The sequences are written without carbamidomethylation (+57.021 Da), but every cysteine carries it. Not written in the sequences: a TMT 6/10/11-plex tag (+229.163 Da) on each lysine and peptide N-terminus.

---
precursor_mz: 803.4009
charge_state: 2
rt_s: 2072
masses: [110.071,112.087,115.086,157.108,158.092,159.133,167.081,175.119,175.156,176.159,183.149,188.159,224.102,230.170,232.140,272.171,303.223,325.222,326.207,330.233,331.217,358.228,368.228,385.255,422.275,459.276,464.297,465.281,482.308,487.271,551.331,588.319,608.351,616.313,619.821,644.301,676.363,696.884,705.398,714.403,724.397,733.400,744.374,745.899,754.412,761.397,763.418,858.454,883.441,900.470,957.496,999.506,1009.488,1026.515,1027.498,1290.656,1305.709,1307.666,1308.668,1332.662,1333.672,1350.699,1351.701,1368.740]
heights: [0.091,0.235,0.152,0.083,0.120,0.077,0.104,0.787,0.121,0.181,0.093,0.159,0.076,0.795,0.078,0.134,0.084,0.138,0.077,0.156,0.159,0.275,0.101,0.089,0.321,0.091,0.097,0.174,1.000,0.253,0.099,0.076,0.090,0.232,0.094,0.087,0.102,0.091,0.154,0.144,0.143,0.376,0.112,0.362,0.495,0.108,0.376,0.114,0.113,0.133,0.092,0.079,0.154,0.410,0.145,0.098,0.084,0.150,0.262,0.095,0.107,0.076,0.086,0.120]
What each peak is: 175.119 = y1; 385.255 = y3; 482.308 = y4; 358.228 = b1; 487.271 = b2; 616.313 = b3; 744.374 = b4; 900.470 = b5; 957.496 = b6; 157.108 = y1-H2O; 158.092 = y1-NH3; 368.228 = y3-NH3; 464.297 = y4-H2O; 465.281 = y4-NH3; 551.331 = y5-H3PO4; 608.351 = y6-H3PO4; 883.441 = b5-NH3; 1026.515 = b7-H3PO4; 330.233 = a1; 459.276 = a2; 588.319 = a3; 754.412 = prec-H3PO4++; 112.087 = imm. R-NH3; 230.170 = cleaved tag
Top candidate: QEEQRGS(ph)PPLR
Posterior probability: 99%
PTMs: phosphorylation on S7; Bonds covered: 9 of 10; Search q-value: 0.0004; Species: Homo sapiens; Precursor neutral mass: 1604.787 Da

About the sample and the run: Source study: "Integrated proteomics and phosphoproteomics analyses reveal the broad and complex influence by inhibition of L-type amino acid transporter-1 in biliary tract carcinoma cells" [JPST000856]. Sampled organism(s): Homo sapiens. Conditions of this sample: strain: KKU-100; material: biliary tract cancer cells; extract: IMAC phosphopeptide enrichment. Peptides were produced with trypsin as the protease. The peptides were measured on Q Exactive.